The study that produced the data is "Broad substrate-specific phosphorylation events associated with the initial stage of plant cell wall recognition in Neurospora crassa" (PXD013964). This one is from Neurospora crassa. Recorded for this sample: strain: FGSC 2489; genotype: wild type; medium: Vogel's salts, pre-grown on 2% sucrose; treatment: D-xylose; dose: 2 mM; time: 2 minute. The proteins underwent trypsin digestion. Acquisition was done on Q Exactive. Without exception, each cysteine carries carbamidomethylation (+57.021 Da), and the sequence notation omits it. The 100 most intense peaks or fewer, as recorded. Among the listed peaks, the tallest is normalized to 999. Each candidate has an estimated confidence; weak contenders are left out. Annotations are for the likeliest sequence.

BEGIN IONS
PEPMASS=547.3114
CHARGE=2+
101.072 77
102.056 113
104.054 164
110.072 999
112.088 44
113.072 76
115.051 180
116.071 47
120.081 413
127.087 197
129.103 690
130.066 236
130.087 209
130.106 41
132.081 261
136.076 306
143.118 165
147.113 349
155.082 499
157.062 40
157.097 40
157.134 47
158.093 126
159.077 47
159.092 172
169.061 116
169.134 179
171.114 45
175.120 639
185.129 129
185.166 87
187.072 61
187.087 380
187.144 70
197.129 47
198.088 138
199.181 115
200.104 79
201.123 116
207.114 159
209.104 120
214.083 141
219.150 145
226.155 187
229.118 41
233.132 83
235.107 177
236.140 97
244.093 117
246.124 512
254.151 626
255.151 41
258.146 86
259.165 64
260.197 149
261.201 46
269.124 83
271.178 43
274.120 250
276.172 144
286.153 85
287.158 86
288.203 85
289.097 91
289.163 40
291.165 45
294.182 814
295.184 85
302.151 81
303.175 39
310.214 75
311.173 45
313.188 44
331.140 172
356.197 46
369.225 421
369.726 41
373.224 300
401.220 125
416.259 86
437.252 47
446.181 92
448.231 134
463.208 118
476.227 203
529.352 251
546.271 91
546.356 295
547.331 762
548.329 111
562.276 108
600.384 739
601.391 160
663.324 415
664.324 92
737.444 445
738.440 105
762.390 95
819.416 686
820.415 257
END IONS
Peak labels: 175.120 -> y1, 288.203 -> y2, 416.259 -> y3, 529.352 -> y4, 600.384 -> y5, 737.444 -> y6, 369.225 -> y6++, 187.072 -> b2, 244.093 -> b3, 158.093 -> y1-NH3, 271.178 -> y2-NH3, 169.061 -> b2-H2O, 476.227 -> b5-H2O, 102.056 -> a1, 159.077 -> a2, 313.188 -> internal-ALQ, 101.072 -> imm(Q), 110.072 -> imm(H), 112.088 -> imm(R-NH3), 369.726 -> y6++ M+1, 601.391 -> y5 M+1
Call: EGGIHALQLR [99%]
PTMs: none
Formula: C47H80N16O14
Mass error: +3.9 ppm
Matched intensity: 25%
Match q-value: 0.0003